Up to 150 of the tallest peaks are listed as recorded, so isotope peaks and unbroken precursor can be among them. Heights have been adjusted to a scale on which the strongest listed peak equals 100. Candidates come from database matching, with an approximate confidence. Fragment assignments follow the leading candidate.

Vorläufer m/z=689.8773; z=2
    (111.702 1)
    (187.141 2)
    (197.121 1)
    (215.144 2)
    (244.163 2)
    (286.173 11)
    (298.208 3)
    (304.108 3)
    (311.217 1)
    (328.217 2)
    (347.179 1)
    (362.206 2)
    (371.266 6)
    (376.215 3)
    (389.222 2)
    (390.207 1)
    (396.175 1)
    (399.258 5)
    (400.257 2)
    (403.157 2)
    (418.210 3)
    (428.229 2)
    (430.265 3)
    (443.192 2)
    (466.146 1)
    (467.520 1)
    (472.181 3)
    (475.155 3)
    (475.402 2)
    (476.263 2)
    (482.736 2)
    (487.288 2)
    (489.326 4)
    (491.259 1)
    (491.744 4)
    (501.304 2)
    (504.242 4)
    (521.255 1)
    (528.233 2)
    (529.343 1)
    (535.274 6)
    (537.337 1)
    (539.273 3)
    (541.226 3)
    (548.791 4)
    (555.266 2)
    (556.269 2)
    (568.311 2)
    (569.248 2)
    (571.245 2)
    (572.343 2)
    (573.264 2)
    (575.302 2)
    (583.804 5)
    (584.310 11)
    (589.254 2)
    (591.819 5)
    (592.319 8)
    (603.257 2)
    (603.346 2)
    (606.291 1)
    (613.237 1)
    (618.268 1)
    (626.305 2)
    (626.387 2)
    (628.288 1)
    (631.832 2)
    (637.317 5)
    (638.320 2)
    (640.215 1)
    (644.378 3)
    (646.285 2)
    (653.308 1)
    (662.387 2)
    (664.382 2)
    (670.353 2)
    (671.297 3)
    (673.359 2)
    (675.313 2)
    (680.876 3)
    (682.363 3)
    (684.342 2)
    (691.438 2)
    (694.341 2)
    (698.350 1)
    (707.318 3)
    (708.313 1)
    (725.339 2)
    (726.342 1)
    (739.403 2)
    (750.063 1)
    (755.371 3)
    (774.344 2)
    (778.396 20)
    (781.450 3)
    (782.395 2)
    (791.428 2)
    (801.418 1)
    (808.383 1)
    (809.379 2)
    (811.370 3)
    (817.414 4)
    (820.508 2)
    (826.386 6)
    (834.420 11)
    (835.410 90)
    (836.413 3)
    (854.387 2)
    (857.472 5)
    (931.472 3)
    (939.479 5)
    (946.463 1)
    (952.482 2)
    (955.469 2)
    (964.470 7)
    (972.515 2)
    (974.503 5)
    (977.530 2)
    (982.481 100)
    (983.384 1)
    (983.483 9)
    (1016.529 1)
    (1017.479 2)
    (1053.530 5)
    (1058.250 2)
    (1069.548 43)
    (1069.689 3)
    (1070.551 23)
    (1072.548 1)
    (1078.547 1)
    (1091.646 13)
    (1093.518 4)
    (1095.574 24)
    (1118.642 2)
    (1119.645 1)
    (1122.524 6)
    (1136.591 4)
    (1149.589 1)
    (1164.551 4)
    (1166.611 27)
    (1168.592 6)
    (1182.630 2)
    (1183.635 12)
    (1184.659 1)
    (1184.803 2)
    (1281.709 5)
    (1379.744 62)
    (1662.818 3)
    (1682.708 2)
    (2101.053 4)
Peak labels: 1069.55 = y10; 1070.55 = y10 isotope; 592.32 = y11^2 isotope; 535.27 = y10^2; 591.82 = y11^2; 637.32 = b6; 1281.71 = y12; 857.47 = y8; 680.88 = parent-H2O^2; 1182.63 = y11; 972.52 = y9; 638.32 = b6 isotope; 244.16 = y2; 955.47 = y9-NH3; 1016.53 = b10-H2O
Sequence: PVLPDDVNLATPK (confidence 80%)

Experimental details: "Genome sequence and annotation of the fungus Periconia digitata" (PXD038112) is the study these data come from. Sample organism: Periconia digitata. Recorded for this sample: strain: Y3 (CNCM I-4278); material: mycelium. The protease used was trypsin. Instrument = timsTOF Pro.